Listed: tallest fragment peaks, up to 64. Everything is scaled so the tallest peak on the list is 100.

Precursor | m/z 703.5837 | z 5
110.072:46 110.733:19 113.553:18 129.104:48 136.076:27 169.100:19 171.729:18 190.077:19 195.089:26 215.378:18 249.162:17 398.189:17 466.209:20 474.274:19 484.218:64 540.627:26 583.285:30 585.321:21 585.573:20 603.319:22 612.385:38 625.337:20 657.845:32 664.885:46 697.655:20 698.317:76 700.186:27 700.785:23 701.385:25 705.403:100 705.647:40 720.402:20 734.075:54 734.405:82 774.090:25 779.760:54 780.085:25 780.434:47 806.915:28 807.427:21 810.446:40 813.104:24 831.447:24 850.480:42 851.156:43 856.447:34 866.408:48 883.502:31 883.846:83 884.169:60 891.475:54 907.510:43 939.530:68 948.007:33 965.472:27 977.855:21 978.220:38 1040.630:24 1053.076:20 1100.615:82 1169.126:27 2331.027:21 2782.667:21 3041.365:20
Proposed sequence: HGSTTVDPAVLVHPAEVALYKKLKEVQEEVAR
Estimated probability: 0.90
Molecular formula: C157H257N43O48
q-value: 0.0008
Source protein: Glycine--tRNA ligase beta subunit (glyS, A0A1M6A5V4)
Protein positions: 599-630
Measured neutral mass: 3512.882 Da
Residues the ladder does not order: H1-G2, S3-T5, L11-V12, P14-A18, Y20-K21, K22-Q27, E29-R32
Peak identities:
110.072 46 imm(H)
110.733 19 none
113.553 18 none
129.104 48 none
136.076 27 imm(Y)
169.100 19 internal PA
171.729 18 none
190.077 19 none
195.089 26 b2
215.378 18 none
249.162 17 none
398.189 17 b8++
466.209 20 b5-H2O
474.274 19 y4
484.218 64 b5
540.627 26 none
583.285 30 b6
585.321 21 none
585.573 20 none
603.319 22 y5
612.385 38 none
625.337 20 none
657.845 32 b13++
664.885 46 y11++
697.655 20 none
698.317 76 b7
700.186 27 prec-NH3^5
700.785 23 none
701.385 25 none
705.403 100 none
705.647 40 none
720.402 20 y12-NH3++
734.075 54 y19+++
734.405 82 y19+++ 13C
774.090 25 none
779.760 54 y20+++
780.085 25 none
780.434 47 none
806.915 28 none
807.427 21 none
810.446 40 y13++
813.104 24 none
831.447 24 none
850.480 42 y22+++
851.156 43 none
856.447 34 none
866.408 48 b9
883.502 31 y23+++
883.846 83 none
884.169 60 none
891.475 54 b18++
907.510 43 none
939.530 68 y25+++
948.007 33 b19++
965.472 27 b10
977.855 21 none
978.220 38 none
1040.630 24 none
1053.076 20 none
1100.615 82 y19++
1169.126 27 none
2331.027 21 none
2782.667 21 none
3041.365 20 none

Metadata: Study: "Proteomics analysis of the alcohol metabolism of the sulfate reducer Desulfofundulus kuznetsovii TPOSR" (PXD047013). Taxonomy: Desulfofundulus sp. TPOSR. Conditions of this sample: strain: TPOSR (DSM 110707); genome: GCF_011393055.1; material: cells; treatment: lactate (20 mM) as electron donor; time: mid-exponential phase. The proteins underwent trypsin digestion. Fragment spectra were generated by HCD and measured on Orbitrap Exploris 480.